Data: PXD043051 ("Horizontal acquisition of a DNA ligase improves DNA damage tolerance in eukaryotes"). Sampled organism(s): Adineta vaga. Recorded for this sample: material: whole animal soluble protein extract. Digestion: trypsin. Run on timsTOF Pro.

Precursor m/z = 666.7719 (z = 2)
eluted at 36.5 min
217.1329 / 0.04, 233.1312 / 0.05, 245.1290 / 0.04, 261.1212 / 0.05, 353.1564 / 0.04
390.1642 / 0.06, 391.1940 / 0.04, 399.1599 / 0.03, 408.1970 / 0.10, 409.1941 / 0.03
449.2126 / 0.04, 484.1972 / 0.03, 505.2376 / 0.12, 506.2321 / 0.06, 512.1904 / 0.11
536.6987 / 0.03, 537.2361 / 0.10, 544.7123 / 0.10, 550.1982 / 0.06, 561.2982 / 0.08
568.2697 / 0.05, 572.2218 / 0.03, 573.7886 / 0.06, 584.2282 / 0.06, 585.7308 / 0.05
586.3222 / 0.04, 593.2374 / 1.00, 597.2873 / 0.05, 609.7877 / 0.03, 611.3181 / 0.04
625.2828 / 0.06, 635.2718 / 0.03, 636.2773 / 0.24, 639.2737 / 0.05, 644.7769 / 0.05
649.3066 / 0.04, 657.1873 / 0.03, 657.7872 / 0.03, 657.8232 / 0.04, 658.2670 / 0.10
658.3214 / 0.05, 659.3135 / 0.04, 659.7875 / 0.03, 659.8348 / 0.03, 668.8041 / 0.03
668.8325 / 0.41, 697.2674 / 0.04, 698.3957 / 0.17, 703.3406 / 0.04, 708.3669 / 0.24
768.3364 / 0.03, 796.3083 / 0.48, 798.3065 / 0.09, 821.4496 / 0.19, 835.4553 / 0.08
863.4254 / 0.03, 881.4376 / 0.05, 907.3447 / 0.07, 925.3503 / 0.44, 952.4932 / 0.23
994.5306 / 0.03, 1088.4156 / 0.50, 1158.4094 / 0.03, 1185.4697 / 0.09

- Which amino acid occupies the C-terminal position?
  That is arginine (R).

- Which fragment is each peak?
  y3 +TDR = 391.1940, y4 +N = 505.2376, y5 +M = 636.2773, y6 +C(+57.02) = 796.3083, y7 +E = 925.3503, y8 +Y = 1088.4156, y8^2 = 544.7123, y9 +P = 1185.4697, y9^2 = 593.2374, b2 +FP = 245.1290, b3 +Y = 408.1970, b4 +E = 537.2361, b5 +C(+57.02) = 697.2674, y7-H2O = 907.3447, y9-H2O^2 = 584.2282, a2 = 217.1329, int PYE = 390.1642, int PYEC(+57.02) = 550.1982

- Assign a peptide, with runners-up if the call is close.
  FPYEC(+57.02)MNTDR
P(correct): 99%
Alternative assignments: none close
Probable second peptide in the scan: GEGHMIFIGTDR/2 at m/z 666.82, with b5 = 512.1904, y5 = 561.2982, y6 = 708.3669, y7 = 821.4496, y8 = 952.4932